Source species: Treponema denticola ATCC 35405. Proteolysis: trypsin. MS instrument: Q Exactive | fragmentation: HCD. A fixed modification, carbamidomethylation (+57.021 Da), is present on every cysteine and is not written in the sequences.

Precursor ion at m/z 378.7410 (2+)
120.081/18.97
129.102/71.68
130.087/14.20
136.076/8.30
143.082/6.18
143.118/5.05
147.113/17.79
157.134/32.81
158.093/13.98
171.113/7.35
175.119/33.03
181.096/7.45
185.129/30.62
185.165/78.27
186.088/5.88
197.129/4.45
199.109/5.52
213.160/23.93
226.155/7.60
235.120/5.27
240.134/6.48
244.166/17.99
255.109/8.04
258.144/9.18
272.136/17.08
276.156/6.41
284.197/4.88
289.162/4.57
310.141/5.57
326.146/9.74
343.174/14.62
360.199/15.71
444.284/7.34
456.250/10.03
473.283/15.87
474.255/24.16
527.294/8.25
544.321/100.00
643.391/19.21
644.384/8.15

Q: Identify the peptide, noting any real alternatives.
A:
  IVALANR (99%)

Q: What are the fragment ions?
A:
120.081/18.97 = n/a
129.102/71.68 = n/a
130.087/14.20 = n/a
136.076/8.30 = n/a
143.082/6.18 = n/a
143.118/5.05 = internal-VA-CO
147.113/17.79 = n/a
157.134/32.81 = internal-AL-CO
158.093/13.98 = y1-NH3
171.113/7.35 = internal-VA
175.119/33.03 = y1
181.096/7.45 = n/a
185.129/30.62 = internal-AL
185.165/78.27 = a2
186.088/5.88 = internal-AN
197.129/4.45 = n/a
199.109/5.52 = n/a
213.160/23.93 = b2
226.155/7.60 = n/a
235.120/5.27 = n/a
240.134/6.48 = n/a
244.166/17.99 = n/a
255.109/8.04 = n/a
258.144/9.18 = n/a
272.136/17.08 = y2-NH3
276.156/6.41 = n/a
284.197/4.88 = b3
289.162/4.57 = y2
310.141/5.57 = n/a
326.146/9.74 = n/a
343.174/14.62 = y3-NH3
360.199/15.71 = y3
444.284/7.34 = n/a
456.250/10.03 = n/a
473.283/15.87 = y4
474.255/24.16 = n/a
527.294/8.25 = y5-NH3
544.321/100.00 = y5
643.391/19.21 = y6
644.384/8.15 = n/a

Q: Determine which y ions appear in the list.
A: y1, y2, y3, y4, y5 and y6.

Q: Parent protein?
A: methylaspartate ammonia-lyase (TDE_2235, Q73KI3), residues 405 to 411.

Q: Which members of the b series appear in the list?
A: b2 and b3.